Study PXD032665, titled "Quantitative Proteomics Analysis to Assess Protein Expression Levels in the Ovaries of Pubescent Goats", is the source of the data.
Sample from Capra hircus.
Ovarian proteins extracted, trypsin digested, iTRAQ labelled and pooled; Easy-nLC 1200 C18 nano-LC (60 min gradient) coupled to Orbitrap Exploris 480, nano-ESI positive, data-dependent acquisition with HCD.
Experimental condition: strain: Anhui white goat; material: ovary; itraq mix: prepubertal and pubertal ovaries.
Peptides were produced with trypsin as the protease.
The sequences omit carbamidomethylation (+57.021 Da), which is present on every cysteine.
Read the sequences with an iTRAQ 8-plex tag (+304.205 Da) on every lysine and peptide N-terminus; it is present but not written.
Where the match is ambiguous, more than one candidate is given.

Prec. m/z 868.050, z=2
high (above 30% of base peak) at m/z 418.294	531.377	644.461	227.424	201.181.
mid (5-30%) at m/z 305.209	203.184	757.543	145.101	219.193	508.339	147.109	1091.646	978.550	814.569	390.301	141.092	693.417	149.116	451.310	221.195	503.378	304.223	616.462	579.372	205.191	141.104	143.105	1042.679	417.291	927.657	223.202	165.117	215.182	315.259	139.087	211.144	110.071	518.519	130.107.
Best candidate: ILLLGLDNAGK
Chance of being right: 0.99
Competing matches: none
Molecular formula: C65[13C]14H139N19[15N]2O21
Calculated mass: 1734.0865 Da
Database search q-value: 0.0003
Order not fixed by the main ion series: none
Ion assignments: 418.294 (b1); 531.377 (b2); 644.461 (b3); 305.209 (tag ion); 757.543 (b4); 508.339 (y2); 1091.646 (y8); 978.550 (y7); 814.569 (b5); 390.301 (a1); 693.417 (y4); 451.310 (y1); 503.378 (a2); 616.462 (a3); 579.372 (y3); 1042.679 (b7); 927.657 (b6)